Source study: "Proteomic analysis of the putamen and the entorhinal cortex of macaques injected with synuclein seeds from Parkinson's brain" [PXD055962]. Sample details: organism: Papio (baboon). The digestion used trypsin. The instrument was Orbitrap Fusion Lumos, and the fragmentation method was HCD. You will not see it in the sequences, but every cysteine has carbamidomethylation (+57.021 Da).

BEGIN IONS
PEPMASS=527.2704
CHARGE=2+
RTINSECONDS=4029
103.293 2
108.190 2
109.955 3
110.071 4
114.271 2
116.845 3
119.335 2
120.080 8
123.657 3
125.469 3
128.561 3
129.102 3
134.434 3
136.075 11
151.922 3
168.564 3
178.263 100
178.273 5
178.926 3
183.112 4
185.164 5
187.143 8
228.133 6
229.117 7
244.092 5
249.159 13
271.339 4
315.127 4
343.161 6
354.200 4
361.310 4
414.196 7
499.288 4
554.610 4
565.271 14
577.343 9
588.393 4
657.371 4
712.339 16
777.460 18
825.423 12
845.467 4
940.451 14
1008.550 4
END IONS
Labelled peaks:
* 565.271 = y4
* 712.339 = y5
* 825.423 = y6
* 940.451 = y7
* 229.117 = b2
* 120.080 = imm. F
Interpretation: IDLFDFQR [0.99]
Mods: none | Elemental formula: C49H72N12O14 | Calculated mass: 1052.5291 Da | Explained intensity: 20% | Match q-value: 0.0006 | Neutral mass: 1052.526 Da | Residues whose order the peaks leave open: D5-R8